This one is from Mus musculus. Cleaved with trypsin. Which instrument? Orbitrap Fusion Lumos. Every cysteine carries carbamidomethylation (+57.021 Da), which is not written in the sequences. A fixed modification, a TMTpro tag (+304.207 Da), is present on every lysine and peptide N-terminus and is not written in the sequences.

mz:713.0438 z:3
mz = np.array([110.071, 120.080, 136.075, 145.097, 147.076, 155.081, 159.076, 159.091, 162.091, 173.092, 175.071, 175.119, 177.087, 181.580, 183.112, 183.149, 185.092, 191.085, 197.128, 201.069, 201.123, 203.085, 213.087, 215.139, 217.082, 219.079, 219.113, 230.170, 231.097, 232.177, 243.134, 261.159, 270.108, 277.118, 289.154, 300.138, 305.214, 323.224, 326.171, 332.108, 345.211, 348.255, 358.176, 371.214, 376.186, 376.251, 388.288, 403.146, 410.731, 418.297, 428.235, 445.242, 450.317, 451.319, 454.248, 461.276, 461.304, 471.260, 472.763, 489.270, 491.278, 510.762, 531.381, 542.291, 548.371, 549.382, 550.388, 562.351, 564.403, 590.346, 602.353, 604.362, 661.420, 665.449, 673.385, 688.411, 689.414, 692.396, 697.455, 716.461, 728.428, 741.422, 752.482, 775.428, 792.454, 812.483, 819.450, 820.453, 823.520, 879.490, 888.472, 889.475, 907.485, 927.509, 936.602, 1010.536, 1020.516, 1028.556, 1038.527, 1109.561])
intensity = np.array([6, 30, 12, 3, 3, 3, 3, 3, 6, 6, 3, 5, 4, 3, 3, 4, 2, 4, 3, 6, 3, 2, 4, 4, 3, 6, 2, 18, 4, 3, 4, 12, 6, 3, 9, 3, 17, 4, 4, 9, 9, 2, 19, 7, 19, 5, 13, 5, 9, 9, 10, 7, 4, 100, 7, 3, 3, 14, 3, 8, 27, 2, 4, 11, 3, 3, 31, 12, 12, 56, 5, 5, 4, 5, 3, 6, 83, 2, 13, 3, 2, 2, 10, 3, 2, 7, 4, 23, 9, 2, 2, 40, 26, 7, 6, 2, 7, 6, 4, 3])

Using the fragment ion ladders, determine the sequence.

With a charge of 3+, the precursor at m/z 713.0438 amounts to 2136.110 Da as a neutral molecule.

y ions read from the C-terminal end; the starting point is water plus a proton (19.018):
y1 451.319: +432.301 = K(+304.21)
y2 550.388: +99.069 = V
y3 697.455: +147.067 = F
y4 812.483: +115.028 = D
y5 927.509: +115.026 = D
y6 1028.556: +101.047 = T
Beyond the last y ion, up to the whole peptide (MH+): 1108.56 = a gap, left open

The b ions, taken from the N-terminus, build up from a proton (1.007):
b1 376.251: +375.244 = A with the terminal +304.21
b2 491.278: +115.027 = D
b3 590.346: +99.068 = V
b4 689.414: +99.068 = V
b5 820.453: +131.039 = M
b6 907.485: +87.032 = S
b7 1038.527: +131.042 = M
b8 1109.561: +71.034 = A

With a calculated mass of 2136.109 Da, ADVVMSMATDDFVK is the matched peptide.

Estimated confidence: 99%
Assignments:
451.319 → y1
550.388 → y2
697.455 → y3
812.483 → y4
927.509 → y5
1028.556 → y6
376.251 → b1
491.278 → b2
590.346 → b3
689.414 → b4
820.453 → b5
907.485 → b6
1038.527 → b7
1109.561 → b8
1010.536 → y6-H2O
889.475 → b6-H2O
1020.516 → b7-H2O
348.255 → a1
562.351 → a3
661.420 → a4
792.454 → a5
879.490 → a6
145.097 → int(AT-CO)
155.081 → int(AT-H2O)
173.092 → int(AT)
191.085 → int(MS-CO)
201.069 → int(MS-H2O)
203.085 → int(MA)
217.082 → int(TD)
219.079 → int(MS)
332.108 → int(TDD)
403.146 → int(ATDD)
120.080 → F immonium
305.214 → intact tag